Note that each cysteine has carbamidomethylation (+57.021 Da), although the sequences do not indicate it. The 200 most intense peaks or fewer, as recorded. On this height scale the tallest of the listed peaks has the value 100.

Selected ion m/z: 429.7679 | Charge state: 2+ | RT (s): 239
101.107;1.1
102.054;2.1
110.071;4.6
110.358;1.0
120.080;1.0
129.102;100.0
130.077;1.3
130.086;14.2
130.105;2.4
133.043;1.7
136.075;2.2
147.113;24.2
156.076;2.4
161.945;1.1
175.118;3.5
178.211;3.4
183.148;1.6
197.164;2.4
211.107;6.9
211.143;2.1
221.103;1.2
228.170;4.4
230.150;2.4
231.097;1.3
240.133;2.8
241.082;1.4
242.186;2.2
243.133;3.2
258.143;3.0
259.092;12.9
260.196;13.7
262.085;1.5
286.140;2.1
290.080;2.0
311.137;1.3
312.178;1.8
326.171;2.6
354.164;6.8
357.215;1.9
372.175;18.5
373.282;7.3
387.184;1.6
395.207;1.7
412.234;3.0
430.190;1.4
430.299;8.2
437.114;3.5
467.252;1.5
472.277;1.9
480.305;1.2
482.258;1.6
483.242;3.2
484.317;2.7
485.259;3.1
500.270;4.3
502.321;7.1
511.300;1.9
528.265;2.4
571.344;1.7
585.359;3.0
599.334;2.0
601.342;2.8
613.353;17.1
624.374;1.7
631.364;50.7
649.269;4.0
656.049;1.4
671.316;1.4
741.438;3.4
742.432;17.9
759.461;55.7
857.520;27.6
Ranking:
#1 VKEELLK, moderate
#2 VKELELK, very low
Labelled peaks (best match):
- immonium K, 101.107
- immonium E, 102.054
- y1-H2O+, 129.102
- y1-NH3+, 130.086
- y1-H2O+ isotope, 130.105
- y1+, 147.113
- b2-NH3+, 211.143
- b2+, 228.170
- int. KE-CO, 230.150
- int. EE-CO, 231.097
- int. KE-H2O, 240.133
- int. EE-H2O, 241.082
- y2-H2O+, 242.186
- int. EL, 243.133
- int. KE, 258.143
- int. EE, 259.092
- y2+, 260.196
- int. EEL-H2O, 354.164
- b3+, 357.215
- int. EEL, 372.175
- y3+, 373.282
- int. KEE, 387.184
- y4-H2O+, 484.317
- int. EELL, 485.259
- int. KEEL, 500.270
- y4+, 502.321
- a5+, 571.344
- b5+, 599.334
- y5-H2O+, 613.353
- y5+, 631.364
- y6-H2O+, 741.438
- y6-NH3+, 742.432
- y6+, 759.461

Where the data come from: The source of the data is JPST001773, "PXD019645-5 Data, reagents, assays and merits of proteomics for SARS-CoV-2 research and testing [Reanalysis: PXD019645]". Enzymatic digestion was performed using trypsin. Analysis was carried out on Orbitrap Fusion Lumos.